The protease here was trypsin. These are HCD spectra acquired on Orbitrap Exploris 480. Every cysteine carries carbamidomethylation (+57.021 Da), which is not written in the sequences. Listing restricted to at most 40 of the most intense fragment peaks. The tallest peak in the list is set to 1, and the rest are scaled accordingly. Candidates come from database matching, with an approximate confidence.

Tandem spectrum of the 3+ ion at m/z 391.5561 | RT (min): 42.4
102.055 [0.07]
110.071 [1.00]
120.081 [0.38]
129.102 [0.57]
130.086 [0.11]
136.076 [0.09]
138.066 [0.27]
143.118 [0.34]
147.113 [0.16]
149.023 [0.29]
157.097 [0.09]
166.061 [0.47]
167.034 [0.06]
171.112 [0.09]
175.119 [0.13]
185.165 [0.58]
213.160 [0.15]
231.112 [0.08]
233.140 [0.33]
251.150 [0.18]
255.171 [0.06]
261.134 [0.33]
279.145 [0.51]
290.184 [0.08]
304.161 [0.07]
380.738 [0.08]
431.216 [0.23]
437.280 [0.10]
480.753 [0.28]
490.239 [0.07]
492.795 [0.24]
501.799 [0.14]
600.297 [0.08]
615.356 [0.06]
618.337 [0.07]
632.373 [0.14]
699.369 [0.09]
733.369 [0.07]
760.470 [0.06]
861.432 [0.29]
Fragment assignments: [(185.165, "a2"), (129.102, "y1-H2O"), (861.432, "y8"), (480.753, "y9²⁺"), (431.216, "y8²⁺"), (147.113, "y1"), (213.160, "b2"), (130.086, "y1-NH3"), (733.369, "y6")]
Assignment: VIVGADKIDDK (99%)
Modified residues: none; Elemental formula: C51H89N13O18; Error: +1.4 ppm; Intensity explained: 29%; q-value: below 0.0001; Observed mass: 1171.646 Da